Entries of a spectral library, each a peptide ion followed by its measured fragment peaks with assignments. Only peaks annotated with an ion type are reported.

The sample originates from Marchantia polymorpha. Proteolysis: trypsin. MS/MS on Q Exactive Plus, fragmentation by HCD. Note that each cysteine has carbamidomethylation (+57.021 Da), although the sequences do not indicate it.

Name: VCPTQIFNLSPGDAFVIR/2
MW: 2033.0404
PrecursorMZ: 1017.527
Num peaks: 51
101.070 4 immonium Q
120.079 6 immonium F
171.112 4 int(PT-CO)
175.119 14 y1
181.097 4 int(PT-H2O)
199.108 6 int(PT)
232.111 10 a2
242.149 3 int(QI)
260.106 36 b2
288.203 9 y2
309.155 24 int(PTQ-H2O)
327.166 47 int(PTQ)
359.136 4 int(CPT)
387.271 7 y3
440.196 4 b4-H2O
440.250 30 int(PTQI)
458.206 3 b4
487.196 10 int(CPTQ)
534.339 5 y4
568.255 6 b5-H2O
569.234 3 b5-NH3
586.264 11 b5
605.376 31 y5
671.353 4 a6
681.337 3 b6-H2O
682.325 6 b6-NH3
699.349 18 b6
701.359 8 int(PTQIFN)
777.424 3 y7
780.411 3 y14-NH3++
846.417 6 b7
874.477 95 y8
878.971 5 y16-H2O++
879.466 11 y16-NH3++
887.977 30 y16++
959.485 3 y17-NH3++
960.465 4 b8
961.508 100 y9
967.990 4 y17++
1056.522 3 b9-NH3
1073.544 7 b9
1074.589 32 y10
1160.584 3 b10
1188.636 44 y11
1318.679 3 y12-NH3
1335.704 84 y12
1448.789 30 y13
1559.822 3 y14-NH3
1576.846 9 y14
1677.896 4 y15
1774.948 19 y16
Confidence: 99%

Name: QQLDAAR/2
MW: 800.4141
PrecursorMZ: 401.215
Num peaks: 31
101.071 9 a1
112.087 3 immonium R-NH3
115.087 2 int(AA-CO)
143.081 2 int(AA)
158.093 7 y1-NH3
175.119 30 y1
229.128 4 a2
239.113 15 b2-H2O
240.097 34 b2-NH3
246.156 14 y2
257.125 4 b2
273.156 3 y5++
317.193 49 y3
328.179 6 y6-H2O++
352.198 2 b3-H2O
353.181 4 b3-NH3
370.210 1 b3
392.208 100 precursor-H2O++
414.211 4 y4-H2O
415.196 1 y4-NH3
432.219 62 y4
467.223 7 b4-H2O
527.296 1 y5-H2O
528.278 3 y5-NH3
538.260 4 b5-H2O
539.250 1 b5-NH3
545.303 63 y5
609.298 3 b6-H2O
655.352 1 y6-H2O
656.332 7 y6-NH3
673.367 6 y6
Confidence: 99%

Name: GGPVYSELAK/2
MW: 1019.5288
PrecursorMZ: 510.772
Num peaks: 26
102.055 4 immonium E
115.050 5 b2
129.102 23 y1-H2O
130.086 13 y1-NH3
136.075 23 immonium Y
147.112 23 y1
200.139 56 y2-H2O
201.123 12 y2-NH3
212.103 36 b3
218.149 13 y2
283.176 28 a4
311.171 10 b4
330.165 5 int(SEL)
331.233 11 y3
360.190 3 int(PVY)
362.134 4 int(YSE-H2O)
380.144 6 int(YSE)
446.242 3 a5
453.749 64 y8++
460.275 5 y4
474.234 3 b5
547.307 26 y5
692.360 10 y6-H2O
710.370 100 y6
791.433 8 y7-H2O
809.437 31 y7
Confidence: 99%

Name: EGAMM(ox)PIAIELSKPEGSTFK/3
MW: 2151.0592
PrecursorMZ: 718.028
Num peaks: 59
102.055 6 a1
104.053 9 immonium M
120.081 10 immonium F
129.102 29 y1-H2O
130.086 6 y1-NH3
147.112 11 y1
157.133 4 int(IA-CO)
169.060 6 b2-H2O
175.089 3 int(AM-CO)
183.149 22 int(PI-CO)
185.128 5 int(IA)
187.071 15 b2
201.122 3 int(LS)
203.084 3 int(AM)
211.143 14 int(PI)
216.133 7 int(SK)
240.097 6 b3-H2O
243.133 3 int(IE)
245.095 4 int(M(ox)P)
258.108 29 b3
260.106 4 int(GAM)
279.082 8 int(MM(ox))
282.180 29 int(PIA)
294.180 7 y2
314.171 5 int(AIE)
350.119 4 int(AMM(ox))
358.178 5 int(M(ox)PI)
371.137 49 b4-H2O
383.190 4 y7++
389.148 6 b4
395.267 8 int(PIAI)
407.144 3 int(GAMM(ox))
427.253 3 int(IAIE)
429.215 5 int(M(ox)PIA)
472.184 6 b5-CH4SO
518.172 14 b5-H2O
524.306 12 int(PIAIE)
536.181 4 b5
539.282 6 y5
547.299 3 y10++
611.817 8 y11++
637.389 6 int(PIAIEL)
668.360 10 y12++
696.692 4 precursor-CH4SO+++
703.878 27 y13++
760.420 9 y14++
765.375 51 y7
799.942 4 y15-H2O++
808.945 100 y15++
850.467 11 y16-CH4SO++
873.451 3 y16-H2O++
882.464 12 y16++
893.469 10 y8
947.975 3 y17++
980.501 22 y9
1093.586 14 y10
1222.629 19 y11
1335.711 9 y12
1406.749 11 y13
Confidence: 99%

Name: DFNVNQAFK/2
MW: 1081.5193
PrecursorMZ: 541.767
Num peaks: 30
101.071 1 immonium Q
120.081 22 immonium F
129.102 5 y1-H2O
130.086 5 y1-NH3
147.113 10 y1
186.123 8 int(NV-CO)
200.102 1 int(QA)
214.119 5 int(NV)
235.107 100 a2
243.108 7 int(NQ)
245.092 3 b2-H2O
262.118 3 int(FN)
263.102 19 b2
276.170 2 y2-H2O
294.181 10 y2
314.146 7 int(NQA)
342.179 2 int(VNQ)
359.133 2 b3-H2O
365.217 10 y3
377.145 9 b3
413.215 2 int(VNQA)
456.219 2 int(NVNQ)
461.214 2 int(NQAF)
475.264 1 y4-H2O
493.273 4 y4
590.289 3 y5-NH3
607.318 25 y5
706.386 16 y6
803.402 9 y7-NH3
820.430 35 y7
Confidence: 99%

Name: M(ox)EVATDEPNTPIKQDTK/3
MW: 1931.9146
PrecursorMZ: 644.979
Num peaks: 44
102.055 11 immonium E
129.102 30 y1-H2O
130.086 13 y1-NH3
143.118 57 int(VA-CO)
147.112 28 y1
171.112 57 int(VA)
173.092 8 y3-H2O++
212.102 17 int(PN)
213.086 7 b2-CH4SO
217.081 12 int(TD)
230.149 13 y2-H2O
245.076 12 int(DE)
248.160 100 y2
249.089 52 a2
259.074 26 b2-H2O
277.085 87 b2
312.155 13 b3-CH4SO
313.151 17 int(PNT)
348.159 8 a3
363.186 9 y3
376.152 80 b3
383.190 6 b4-CH4SO
415.241 12 y7++
417.160 8 int(ATDE)
447.190 9 b4
491.241 7 y4
562.309 10 y10-H2O++
571.313 60 y10++
582.321 12 int(PIKQD)
619.336 16 y5
623.646 13 precursor-CH4SO+++
626.829 22 y11-H2O++
635.832 13 y11++
693.345 15 y12++
743.872 37 y13++
770.379 14 y14-H2O++
779.389 59 y14++
792.300 8 b7
828.923 23 y15++
829.476 63 y7
893.440 7 y16++
930.518 12 y8
1123.601 7 y10-H2O
1141.614 36 y10
Confidence: 99%